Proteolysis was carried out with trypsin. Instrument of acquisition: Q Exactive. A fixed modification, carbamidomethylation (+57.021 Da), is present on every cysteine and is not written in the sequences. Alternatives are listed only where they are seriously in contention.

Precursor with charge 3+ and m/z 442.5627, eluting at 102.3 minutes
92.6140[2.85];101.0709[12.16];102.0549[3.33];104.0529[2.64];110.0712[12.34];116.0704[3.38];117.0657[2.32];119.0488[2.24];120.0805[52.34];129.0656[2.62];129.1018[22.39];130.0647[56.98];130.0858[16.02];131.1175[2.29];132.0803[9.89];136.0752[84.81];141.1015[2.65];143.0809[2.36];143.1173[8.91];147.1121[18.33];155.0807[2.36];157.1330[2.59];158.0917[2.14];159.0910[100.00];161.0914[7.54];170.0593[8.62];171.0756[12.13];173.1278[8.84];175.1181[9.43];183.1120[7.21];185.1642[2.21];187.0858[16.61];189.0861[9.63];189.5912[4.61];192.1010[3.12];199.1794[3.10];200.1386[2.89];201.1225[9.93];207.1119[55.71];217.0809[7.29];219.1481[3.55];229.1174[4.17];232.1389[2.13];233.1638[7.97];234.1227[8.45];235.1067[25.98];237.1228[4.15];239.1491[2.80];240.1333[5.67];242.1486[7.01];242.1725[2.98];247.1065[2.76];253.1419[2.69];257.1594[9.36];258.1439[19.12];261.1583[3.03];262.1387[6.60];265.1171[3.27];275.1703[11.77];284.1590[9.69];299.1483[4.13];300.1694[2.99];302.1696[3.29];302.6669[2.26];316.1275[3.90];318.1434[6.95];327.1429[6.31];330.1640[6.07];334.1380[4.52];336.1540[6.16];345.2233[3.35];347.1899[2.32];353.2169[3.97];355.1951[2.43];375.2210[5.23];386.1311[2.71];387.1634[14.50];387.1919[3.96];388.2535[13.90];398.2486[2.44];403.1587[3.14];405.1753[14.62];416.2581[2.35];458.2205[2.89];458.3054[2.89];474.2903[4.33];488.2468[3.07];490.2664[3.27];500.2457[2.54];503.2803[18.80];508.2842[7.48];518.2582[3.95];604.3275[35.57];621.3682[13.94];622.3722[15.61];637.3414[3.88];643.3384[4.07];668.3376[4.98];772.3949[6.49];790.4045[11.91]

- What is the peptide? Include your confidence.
  AYTSIWTDLQK [99%]

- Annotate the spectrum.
  - 101.0709: imm. Q
- 129.1018: y1-H2O
- 130.0858: y1-NH3
- 136.0752: imm. Y
- 147.1121: y1
- 159.0910: imm. W
- 161.0914: int TS-CO
- 171.0756: int TS-H2O
- 173.1278: int SI-CO
- 183.1120: int SI-H2O
- 189.0861: int TS
- 201.1225: int SI
- 207.1119: a2
- 217.0809: int TD
- 229.1174: int DL
- 235.1067: b2
- 237.1228: int YT-CO
- 242.1486: int LQ
- 247.1065: int YT-H2O
- 257.1594: y2-H2O
- 258.1439: y2-NH3
- 265.1171: int YT
- 275.1703: y2
- 284.1590: int TSI-H2O
- 300.1694: int IW
- 302.1696: int TSI
- 302.6669: y5²⁺
- 318.1434: b3-H2O
- 330.1640: int TDL
- 336.1540: b3
- 387.1919: y6-NH3²⁺
- 388.2535: y3
- 403.1587: int WTD
- 405.1753: b4-H2O
- 458.2205: int TDLQ
- 488.2468: int TSIW
- 503.2803: y4
- 518.2582: b5-H2O
- 604.3275: y5
- 772.3949: y6-H2O
- 790.4045: y6

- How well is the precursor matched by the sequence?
  Referenced to the computed m/z of 442.5627, the error is 0.0 ppm.

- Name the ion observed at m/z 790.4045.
  m/z 790.4045 is identified as y6, representing the last 6 residues (WTDLQK), charge 1+.